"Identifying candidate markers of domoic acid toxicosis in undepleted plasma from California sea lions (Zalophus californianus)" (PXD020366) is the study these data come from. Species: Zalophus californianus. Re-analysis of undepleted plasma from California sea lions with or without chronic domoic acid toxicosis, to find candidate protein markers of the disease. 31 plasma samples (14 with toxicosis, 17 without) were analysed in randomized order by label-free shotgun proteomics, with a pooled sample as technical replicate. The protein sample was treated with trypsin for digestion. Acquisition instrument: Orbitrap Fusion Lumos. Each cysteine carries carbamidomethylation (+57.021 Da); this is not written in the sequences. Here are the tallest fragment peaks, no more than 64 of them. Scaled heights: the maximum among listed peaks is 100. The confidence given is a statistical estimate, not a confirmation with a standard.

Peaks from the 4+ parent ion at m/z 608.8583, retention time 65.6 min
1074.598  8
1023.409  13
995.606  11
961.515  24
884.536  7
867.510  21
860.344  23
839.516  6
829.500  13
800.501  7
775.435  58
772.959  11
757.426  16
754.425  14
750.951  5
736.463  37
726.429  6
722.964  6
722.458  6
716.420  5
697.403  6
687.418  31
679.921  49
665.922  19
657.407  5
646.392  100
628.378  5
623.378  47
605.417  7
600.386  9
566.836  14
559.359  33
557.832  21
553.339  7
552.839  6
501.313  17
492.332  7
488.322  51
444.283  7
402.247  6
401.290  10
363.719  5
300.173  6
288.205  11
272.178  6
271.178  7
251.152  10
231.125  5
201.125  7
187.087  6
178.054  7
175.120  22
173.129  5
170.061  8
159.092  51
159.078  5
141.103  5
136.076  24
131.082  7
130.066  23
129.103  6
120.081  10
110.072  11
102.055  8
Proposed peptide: LPSRNSVIKHLILWESASLLR (high, 99%)
PTMs: none | Chemical formula: C111H186N32O29 | Theoretical neutral mass: 2431.4063 Da | Share of listed intensity explained: 71% | Organism: Zalophus californianus | Measured neutral mass: 2431.404 Da | Residues the ladder does not order: L1-V7
Fragment annotation: 175.120 y1, 288.205 y2, 401.290 y3, 488.322 y4, 559.359 y5, 646.392 y6, 775.435 y7, 961.515 y8, 1074.598 y9, 754.425 b7, 867.510 b8, 995.606 b9, 566.836 b10^2, 623.378 b11^2, 679.921 b12^2, 736.463 b13^2, 829.500 b14^2, 553.339 b14^3, 271.178 y2-NH3, 628.378 y6-H2O, 757.426 y7-H2O, 557.832 b10-H2O^2, 726.429 a7, 839.516 a8, 131.082 internal SA-CO, 159.078 internal SA, 173.129 internal SL-CO, 201.125 internal SL, 251.152 internal HL, 272.178 internal LW-CO, 300.173 internal LW, 492.332 internal IKHL, 102.055 imm(E), 110.072 imm(H), 159.092 imm(W)